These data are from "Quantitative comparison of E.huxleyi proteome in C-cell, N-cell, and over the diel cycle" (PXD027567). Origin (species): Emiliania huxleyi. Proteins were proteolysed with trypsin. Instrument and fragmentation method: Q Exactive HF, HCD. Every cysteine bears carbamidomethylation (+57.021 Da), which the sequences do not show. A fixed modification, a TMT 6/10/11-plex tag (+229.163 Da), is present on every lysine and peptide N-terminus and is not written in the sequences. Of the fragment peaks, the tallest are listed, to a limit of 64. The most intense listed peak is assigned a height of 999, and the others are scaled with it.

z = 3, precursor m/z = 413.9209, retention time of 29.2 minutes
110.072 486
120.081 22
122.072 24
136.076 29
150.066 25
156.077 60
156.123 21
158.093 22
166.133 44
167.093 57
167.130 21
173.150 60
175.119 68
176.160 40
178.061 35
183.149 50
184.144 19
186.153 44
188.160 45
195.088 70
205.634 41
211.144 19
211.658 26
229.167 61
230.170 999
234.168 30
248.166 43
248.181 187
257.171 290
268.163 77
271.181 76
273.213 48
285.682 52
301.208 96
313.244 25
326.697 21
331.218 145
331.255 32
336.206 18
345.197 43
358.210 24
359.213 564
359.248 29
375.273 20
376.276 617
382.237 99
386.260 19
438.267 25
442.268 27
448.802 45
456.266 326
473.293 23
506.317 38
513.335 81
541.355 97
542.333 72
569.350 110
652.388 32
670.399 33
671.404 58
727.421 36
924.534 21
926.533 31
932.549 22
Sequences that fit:
#1 EPITGHK (99%)
Modified residues: only the fixed ones
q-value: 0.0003
Observed mass: 1238.741 Da
Ions assigned:
* 110.07 = immonium H
* 167.09 = internal GH-CO
* 183.15 = internal PI-CO
* 195.09 = internal GH
* 211.14 = internal PI
* 230.17 = tag ion
* 257.17 = y2 2+
* 285.68 = y3 2+
* 331.22 = a1
* 336.21 = y4 2+
* 359.21 = b1
* 359.25 = y1-NH3
* 376.28 = y1
* 456.27 = b2
* 513.34 = y2
* 541.36 = a3
* 569.35 = b3
* 652.39 = b4-H2O
* 670.40 = b4
* 671.40 = y4
* 727.42 = b5